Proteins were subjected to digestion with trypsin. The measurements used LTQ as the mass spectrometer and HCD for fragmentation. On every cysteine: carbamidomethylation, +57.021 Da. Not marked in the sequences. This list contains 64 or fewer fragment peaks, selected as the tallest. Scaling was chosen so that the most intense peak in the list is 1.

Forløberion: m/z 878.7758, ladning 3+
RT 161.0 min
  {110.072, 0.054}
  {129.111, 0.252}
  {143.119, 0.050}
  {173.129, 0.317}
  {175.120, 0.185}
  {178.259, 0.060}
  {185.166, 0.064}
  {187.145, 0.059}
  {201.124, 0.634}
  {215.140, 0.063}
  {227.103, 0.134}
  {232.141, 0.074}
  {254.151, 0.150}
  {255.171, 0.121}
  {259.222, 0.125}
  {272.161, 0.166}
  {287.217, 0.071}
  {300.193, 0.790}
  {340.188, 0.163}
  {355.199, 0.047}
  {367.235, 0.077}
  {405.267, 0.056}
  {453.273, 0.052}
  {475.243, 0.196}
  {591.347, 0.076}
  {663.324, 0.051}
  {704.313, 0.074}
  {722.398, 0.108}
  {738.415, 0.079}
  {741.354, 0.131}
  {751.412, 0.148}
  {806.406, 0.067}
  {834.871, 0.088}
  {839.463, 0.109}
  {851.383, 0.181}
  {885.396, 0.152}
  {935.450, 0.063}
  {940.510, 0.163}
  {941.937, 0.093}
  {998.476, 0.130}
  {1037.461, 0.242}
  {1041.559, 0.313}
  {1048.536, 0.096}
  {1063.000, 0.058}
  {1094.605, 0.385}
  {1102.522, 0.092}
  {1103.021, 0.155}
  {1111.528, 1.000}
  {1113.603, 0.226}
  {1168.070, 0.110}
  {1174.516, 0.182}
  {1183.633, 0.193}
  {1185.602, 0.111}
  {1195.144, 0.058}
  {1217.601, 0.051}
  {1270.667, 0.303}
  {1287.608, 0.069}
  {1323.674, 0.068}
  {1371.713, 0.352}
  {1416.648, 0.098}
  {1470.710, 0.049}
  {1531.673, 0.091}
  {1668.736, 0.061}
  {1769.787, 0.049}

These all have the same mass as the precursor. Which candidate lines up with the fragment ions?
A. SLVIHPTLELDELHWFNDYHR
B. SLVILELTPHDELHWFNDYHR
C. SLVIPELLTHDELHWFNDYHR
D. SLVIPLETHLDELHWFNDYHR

Best fit: C
How many b and y ions match? 14 for A, 16 for B, 21 for C and 16 for D.

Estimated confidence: confident
Explained peaks:
y1+: 175.120
y3+: 475.243
y5+: 704.313
y6+: 851.383
y7+: 1037.461
y8+: 1174.516
y9+: 1287.608
y10+: 1416.648
y11+: 1531.673
y12+: 1668.736
y12++: 834.871
y13+: 1769.787
y13++: 885.396
y14++: 941.937
y15++: 998.476
y16++: 1063.000
y17++: 1111.528
y18++: 1168.070
y19++: 1217.601
b2+: 201.124
b3+: 300.193
y17-H2O++: 1102.522
y17-NH3++: 1103.021
a2+: 173.129
LT-CO internal: 187.145
LT internal: 215.140
PE internal: 227.103
IPE internal: 340.188
IPEL internal: 453.273
immonium H: 110.072